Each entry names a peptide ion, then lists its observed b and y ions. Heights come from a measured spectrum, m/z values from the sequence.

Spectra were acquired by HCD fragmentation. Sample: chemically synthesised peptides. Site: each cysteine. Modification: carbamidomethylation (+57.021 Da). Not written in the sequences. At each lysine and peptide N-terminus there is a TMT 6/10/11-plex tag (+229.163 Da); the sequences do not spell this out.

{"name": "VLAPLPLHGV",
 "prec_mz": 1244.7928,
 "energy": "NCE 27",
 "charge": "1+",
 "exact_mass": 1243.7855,
 "peaks": [[312.167, 110, "y3+"], [442.323, 70, "b2+"], [513.360, 400, "b3+"], [522.303, 360, "y5+"], [610.413, 90, "b4+"], [723.497, 1000, "b5+"], [732.440, 700, "y7+"], [803.477, 230, "y8+"], [916.561, 200, "y9+"], [933.633, 410, "b7+"], [1070.692, 390, "b8+"], [1127.714, 70, "b9+"]]}

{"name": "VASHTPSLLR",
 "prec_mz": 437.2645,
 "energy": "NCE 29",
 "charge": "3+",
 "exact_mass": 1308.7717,
 "peaks": [[175.119, 80, "y1+"], [288.203, 20, "y2+"], [293.190, 210, "y5++"], [312.687, 430, "b4++"], [329.239, 20, "b1+"], [343.713, 30, "y6++"], [363.211, 350, "b5++"], [400.276, 80, "b2+"], [401.287, 40, "y3+"], [487.308, 370, "b3+"], [488.319, 200, "y4+"], [568.337, 70, "b9++"], [585.372, 1000, "y5+"], [624.367, 110, "b4+"], [686.420, 120, "y6+"], [725.414, 40, "b5+"]]}

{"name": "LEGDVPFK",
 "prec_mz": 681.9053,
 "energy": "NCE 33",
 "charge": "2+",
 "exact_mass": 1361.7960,
 "peaks": [[343.254, 290, "b1+"], [376.276, 230, "y1+"], [472.297, 260, "b2+"], [523.344, 40, "y2+"], [529.318, 40, "b3+"], [620.397, 790, "y3+"], [644.345, 1000, "b4+"], [719.465, 540, "y4+"], [743.414, 420, "b5+"], [834.492, 30, "y5+"], [840.466, 30, "b6+"], [891.514, 130, "y6+"], [987.535, 30, "b7+"], [1020.556, 130, "y7+"]]}

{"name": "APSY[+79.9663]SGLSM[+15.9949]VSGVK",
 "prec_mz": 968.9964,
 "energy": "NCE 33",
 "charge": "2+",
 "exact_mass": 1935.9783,
 "peaks": [[301.207, 1000, "b1+"], [376.276, 420, "y1+"], [398.260, 20, "b2+"], [475.344, 60, "y2+"], [485.292, 40, "b3+"], [532.366, 180, "y3+"], [619.398, 240, "y4+"], [718.466, 80, "y5+"], [728.322, 40, "b4+"], [815.354, 40, "b5+"], [818.896, 180, "y13++"], [865.501, 30, "y6+"], [872.375, 30, "b6+"], [952.534, 60, "y7+"], [985.459, 70, "b7+"], [1065.618, 10, "y8+"], [1072.491, 20, "b8+"], [1122.639, 20, "y9+"], [1209.671, 30, "y10+"], [1219.527, 10, "b9+"], [1318.595, 20, "b10+"], [1561.717, 30, "b13+"], [1636.786, 110, "y13+"]]}